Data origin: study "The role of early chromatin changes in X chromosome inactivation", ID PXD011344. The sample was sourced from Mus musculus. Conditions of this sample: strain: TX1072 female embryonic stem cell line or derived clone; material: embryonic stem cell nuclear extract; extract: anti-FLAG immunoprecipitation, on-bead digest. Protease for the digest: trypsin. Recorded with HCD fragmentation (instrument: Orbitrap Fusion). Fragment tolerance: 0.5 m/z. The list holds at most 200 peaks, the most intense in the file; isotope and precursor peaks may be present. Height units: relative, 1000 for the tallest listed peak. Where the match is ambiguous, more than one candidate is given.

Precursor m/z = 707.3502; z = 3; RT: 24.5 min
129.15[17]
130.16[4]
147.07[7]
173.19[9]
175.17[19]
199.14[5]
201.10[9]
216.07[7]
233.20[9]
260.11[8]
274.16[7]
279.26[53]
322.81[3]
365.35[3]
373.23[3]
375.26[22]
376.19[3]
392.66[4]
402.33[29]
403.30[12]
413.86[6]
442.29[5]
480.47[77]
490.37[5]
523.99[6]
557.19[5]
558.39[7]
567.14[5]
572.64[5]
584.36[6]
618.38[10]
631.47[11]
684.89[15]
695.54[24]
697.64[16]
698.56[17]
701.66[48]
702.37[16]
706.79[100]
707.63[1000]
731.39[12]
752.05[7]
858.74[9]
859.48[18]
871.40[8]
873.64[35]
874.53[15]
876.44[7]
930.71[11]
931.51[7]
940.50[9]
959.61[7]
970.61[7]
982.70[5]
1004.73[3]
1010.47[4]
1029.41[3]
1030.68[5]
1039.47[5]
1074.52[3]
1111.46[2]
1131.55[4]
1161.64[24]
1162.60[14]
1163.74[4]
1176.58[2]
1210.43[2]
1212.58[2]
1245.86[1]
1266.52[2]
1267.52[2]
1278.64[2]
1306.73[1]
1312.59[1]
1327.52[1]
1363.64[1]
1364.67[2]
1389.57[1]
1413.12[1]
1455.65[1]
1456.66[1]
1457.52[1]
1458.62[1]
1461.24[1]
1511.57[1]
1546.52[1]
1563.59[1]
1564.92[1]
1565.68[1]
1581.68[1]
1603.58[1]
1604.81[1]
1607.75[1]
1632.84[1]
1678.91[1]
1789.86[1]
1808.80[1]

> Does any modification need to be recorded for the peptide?
No modification to report.

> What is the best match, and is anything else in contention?
1. RREDSLSDSSQQLQDSLR (confident, 99%)

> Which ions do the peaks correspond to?
129.15 a1, 175.17 y1, 279.26 b4 2+, 322.81 b5 2+, 375.26 y3, 376.19 y3 isotope, 413.86 b7-H2O 2+, 442.29 b3, 480.47 b8 2+, 490.37 y4, 523.99 b9 2+, 557.19 b4, 558.39 b10-H2O 2+, 567.14 b10 2+, 618.38 y5, 631.47 b11 2+, 695.54 b12 2+, 701.66 precursor-H2O 3+, 731.39 y6, 752.05 b13 2+, 859.48 y7, 873.64 b15 2+, 959.61 b8, 970.61 y8-NH3, 982.70 y17 2+, 1029.41 b9-NH3, 1074.52 y9, 1161.64 y10, 1162.60 y10 isotope, 1363.64 y12, 1678.91 y15

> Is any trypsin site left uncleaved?
missed=2; after R1 and R2.

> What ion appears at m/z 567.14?
m/z 567.14 represents b10 2+, namely the first 10 residues (RREDSLSDSS), charge 2+.

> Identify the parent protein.
ELKS/Rab6-interacting/CAST family member 1 (Erc1, Q99MI1), residues 820 to 837.